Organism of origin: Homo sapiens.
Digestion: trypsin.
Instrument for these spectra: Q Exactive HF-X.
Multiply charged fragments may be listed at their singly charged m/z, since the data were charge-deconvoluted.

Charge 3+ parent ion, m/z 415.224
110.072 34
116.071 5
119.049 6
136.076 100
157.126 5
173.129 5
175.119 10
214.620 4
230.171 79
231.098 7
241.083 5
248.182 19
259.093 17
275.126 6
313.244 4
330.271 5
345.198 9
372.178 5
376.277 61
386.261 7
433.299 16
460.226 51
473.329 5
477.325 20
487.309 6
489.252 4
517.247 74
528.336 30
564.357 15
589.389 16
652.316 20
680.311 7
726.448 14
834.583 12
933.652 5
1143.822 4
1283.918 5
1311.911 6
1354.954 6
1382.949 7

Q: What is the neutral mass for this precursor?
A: 1242.650 Da, calculated as (m/z − 1.00728) × 3.

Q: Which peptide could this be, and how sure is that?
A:
  (tmt)-DDGYSTK(tmt) | confident, 99%

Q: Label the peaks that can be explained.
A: Imm-Y at 136.076, whole tag at 230.171, b3 at 517.247, y1 at 376.277, b2 at 460.226, y2 at 477.325, a4 at 652.316, y3 at 564.357, b1 at 345.198, b4 at 680.311, a3 at 489.252